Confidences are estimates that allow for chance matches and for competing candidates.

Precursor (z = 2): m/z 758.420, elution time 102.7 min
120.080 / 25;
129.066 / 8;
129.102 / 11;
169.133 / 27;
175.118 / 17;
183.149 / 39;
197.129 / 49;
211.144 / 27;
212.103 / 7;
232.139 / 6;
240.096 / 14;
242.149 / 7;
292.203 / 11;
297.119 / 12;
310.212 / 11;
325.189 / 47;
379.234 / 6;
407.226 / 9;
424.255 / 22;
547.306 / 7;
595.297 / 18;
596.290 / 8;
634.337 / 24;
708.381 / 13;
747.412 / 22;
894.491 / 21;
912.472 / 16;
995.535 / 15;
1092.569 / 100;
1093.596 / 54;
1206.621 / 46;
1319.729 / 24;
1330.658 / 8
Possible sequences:
- VPINPTFISMAIGR [99%]
Modifications: none
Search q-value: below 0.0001
Peak labels: 120.08 [Imm-F], 169.13 [a2], 175.12 [y1], 183.15 [int(PI-28)], 197.13 [b2], 211.14 [int(PI)], 212.10 [int(NP)], 232.14 [y2], 242.15 [int(AIG)], 292.20 [b3-18], 310.21 [b3], 325.19 [int(PIN)], 407.23 [b4-17], 424.26 [b4], 547.31 [y5], 595.30 [y11-17^2], 634.34 [y6], 747.41 [y7], 894.49 [y8], 995.54 [y9], 1092.57 [y10], 1206.62 [y11], 1319.73 [y12]

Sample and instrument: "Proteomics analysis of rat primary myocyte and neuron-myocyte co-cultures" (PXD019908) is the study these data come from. Organism: Rattus norvegicus. Enzyme: trypsin. Acquired on Q Exactive.